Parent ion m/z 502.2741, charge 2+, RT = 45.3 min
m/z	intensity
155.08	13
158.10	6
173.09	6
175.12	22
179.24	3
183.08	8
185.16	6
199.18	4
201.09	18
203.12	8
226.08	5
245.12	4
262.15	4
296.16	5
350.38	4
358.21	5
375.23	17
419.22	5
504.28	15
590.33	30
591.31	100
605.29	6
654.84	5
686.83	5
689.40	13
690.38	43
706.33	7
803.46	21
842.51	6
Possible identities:
  EALVSQ[Deamidated]LSR, 99%
Molecular formula: C42H74N12O16
Mass error: -0.9 ppm
Explained intensity: 68%
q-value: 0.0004
Neutral mass: 1002.534 Da
Order not shown by the fragments: E1-A2
Fragment annotation:
173.09 → a2
175.12 → y1
183.08 → b2-H2O
201.09 → b2
245.12 → y2-NH3
262.15 → y2
296.16 → y5^2+
358.21 → y3-NH3
375.23 → y3
504.28 → y4
591.31 → y5
690.38 → y6
803.46 → y7

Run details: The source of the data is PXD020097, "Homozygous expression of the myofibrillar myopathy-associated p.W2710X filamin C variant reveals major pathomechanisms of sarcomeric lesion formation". The sample material stems from Mus musculus. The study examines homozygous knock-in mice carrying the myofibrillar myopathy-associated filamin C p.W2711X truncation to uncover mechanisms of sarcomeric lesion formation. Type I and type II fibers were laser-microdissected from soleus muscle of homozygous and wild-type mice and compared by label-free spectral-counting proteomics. Recorded for this sample: material: soleus muscle fiber sarcoplasm, laser-microdissected; extract: tryptic digest. The enzyme used for digestion was trypsin. Measurements were performed with Q Exactive as the instrument.